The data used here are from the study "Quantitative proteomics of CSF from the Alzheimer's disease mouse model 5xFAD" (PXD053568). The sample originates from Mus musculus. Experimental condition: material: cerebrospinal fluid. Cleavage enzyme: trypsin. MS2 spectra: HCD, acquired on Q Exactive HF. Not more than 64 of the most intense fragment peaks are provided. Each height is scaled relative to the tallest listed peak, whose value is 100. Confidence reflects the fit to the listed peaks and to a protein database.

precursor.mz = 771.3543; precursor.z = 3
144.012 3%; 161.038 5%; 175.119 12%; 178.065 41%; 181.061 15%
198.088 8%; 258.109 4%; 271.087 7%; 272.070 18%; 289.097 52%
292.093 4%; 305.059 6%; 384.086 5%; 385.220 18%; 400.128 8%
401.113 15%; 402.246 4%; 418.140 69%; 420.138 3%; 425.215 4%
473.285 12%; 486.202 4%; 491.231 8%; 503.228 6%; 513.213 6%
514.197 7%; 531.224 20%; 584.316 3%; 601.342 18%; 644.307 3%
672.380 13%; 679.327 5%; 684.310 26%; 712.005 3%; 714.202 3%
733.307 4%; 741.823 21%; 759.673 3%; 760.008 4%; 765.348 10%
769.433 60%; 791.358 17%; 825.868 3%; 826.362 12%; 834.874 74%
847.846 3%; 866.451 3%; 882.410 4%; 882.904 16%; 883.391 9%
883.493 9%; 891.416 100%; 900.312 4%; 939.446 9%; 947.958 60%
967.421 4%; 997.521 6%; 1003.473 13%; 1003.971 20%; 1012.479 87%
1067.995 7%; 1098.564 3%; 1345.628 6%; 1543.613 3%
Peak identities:
| m/z | ion |
|---|---|
| 175.12 | y(1) +R |
| 402.25 | y(3) +NL |
| 473.29 | y(4) +A |
| 601.34 | y(5) +Q |
| 672.38 | y(6) +A |
| 769.43 | y(7) +P |
| 385.22 | y(7)++ |
| 997.52 | y(9) +NN |
| 1098.56 | y(10) +T |
| 1345.63 | y(12) +C(cam)S |
| 741.82 | y(13)++ +D(na) |
| 791.36 | y(14)++ +V |
| 834.87 | y(15)++ +S |
| 891.42 | y(16)++ +L |
| 947.96 | y(17)++ +I |
| 1012.48 | y(18)++ +E |
| 289.10 | b(2) +C(cam)Q |
| 418.14 | b(3) +E |
| 531.22 | b(4) +I |
| 644.31 | b(5) +L |
| 967.42 | b(8) +SVD(na) |
| 1543.61 | b(13) |
| 584.32 | y(5)-NH3 |
| 866.45 | y(8)-NH3 |
| 733.31 | y(13)-NH3++ |
| 825.87 | y(15)-H2O++ |
| 826.36 | y(15)-NH3++ |
| 882.41 | y(16)-H2O++ |
| 882.90 | y(16)-NH3++ |
| 939.45 | y(17)-NH3++ |
| 1003.47 | y(18)-H2O++ |
| 1003.97 | y(18)-NH3++ |
| 1068.00 | y(19)-NH3++ |
| 271.09 | b(2)-H2O |
| 272.07 | b(2)-NH3 |
| 400.13 | b(3)-H2O |
| 401.11 | b(3)-NH3 |
| 513.21 | b(4)-H2O |
| 514.20 | b(4)-NH3 |
| 503.23 | a(4) |
| 765.35 | prec-H2O+++ |
| 258.11 | int(QE) |
Candidates:
1) C(cam)QEILSVDC(cam)STNNPAQANLR plus a sodium ion in place of a proton (+21.982 Da), site not determined	90%
Source protein: Clusterin (Clu, Q06890); Protein positions: 304-323; Organism: Mus musculus